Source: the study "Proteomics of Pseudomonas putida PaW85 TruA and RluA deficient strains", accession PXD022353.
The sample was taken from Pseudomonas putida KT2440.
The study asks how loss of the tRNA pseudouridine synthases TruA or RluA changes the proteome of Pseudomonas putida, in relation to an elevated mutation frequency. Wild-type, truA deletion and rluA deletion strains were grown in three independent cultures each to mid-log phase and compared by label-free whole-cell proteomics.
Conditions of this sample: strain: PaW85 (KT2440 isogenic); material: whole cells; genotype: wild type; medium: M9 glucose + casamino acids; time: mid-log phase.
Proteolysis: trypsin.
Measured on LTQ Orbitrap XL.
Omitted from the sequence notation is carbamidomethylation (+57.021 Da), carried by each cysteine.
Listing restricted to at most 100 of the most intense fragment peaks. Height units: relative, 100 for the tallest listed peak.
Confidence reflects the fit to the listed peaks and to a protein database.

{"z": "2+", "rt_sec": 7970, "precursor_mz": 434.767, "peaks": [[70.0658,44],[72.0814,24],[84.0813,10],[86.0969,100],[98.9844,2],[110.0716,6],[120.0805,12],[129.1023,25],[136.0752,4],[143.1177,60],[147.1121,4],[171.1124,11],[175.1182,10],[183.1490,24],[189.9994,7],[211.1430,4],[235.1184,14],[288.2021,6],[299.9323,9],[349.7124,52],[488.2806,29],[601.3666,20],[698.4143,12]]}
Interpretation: GLPLAELR, 99%
Intensity explained: 76%; Backbone bonds with an ion: 5 of 7; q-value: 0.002; Protein match: Ribosomal RNA small subunit methyltransferase I (rsmI, Q88N86); Species: Pseudomonas putida; Order not fixed by the main ion series: G1-L2, A5-E6
Explained peaks:
ion	m/z
y1	175.1182
y2	288.2021
y4	488.2806
y5	601.3666
y6	698.4143
y6++	349.7124
b2	171.1124
a2	143.1177
internal LP-CO	183.1490
internal LP	211.1430
imm P	70.0658
imm L/I	86.0969